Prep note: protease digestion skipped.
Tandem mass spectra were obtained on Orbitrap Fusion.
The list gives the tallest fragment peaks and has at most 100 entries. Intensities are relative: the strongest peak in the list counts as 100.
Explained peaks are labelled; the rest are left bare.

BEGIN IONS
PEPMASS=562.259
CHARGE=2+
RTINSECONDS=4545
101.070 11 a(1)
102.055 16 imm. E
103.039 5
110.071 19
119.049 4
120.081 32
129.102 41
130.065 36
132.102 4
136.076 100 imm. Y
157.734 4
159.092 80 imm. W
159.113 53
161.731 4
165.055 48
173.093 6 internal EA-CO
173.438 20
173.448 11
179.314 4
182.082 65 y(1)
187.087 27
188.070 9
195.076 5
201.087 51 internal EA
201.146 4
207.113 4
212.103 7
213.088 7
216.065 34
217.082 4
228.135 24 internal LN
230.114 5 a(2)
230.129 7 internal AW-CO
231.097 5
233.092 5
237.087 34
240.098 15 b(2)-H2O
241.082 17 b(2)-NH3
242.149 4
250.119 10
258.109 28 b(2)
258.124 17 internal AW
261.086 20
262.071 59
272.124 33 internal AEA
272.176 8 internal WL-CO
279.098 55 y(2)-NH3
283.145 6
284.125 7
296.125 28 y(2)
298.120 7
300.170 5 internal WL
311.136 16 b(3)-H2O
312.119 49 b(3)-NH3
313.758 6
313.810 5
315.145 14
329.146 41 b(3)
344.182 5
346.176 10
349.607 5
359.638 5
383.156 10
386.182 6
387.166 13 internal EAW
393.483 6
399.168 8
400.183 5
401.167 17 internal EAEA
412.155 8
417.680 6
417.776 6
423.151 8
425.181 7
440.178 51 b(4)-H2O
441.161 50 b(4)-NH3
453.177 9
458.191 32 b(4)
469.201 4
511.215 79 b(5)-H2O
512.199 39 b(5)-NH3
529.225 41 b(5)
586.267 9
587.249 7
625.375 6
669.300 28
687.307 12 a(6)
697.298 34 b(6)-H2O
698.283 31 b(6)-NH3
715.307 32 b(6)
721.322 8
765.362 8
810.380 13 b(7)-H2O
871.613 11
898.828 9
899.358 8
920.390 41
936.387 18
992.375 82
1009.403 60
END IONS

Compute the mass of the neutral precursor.
1122.503 Da; that is (m/z − 1.00728) times 2.

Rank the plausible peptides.
1. QEAEAWLNY	very high, 99%

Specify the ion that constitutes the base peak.
m/z 136.076 is due to imm. Y, that is, the immonium ion of tyrosine.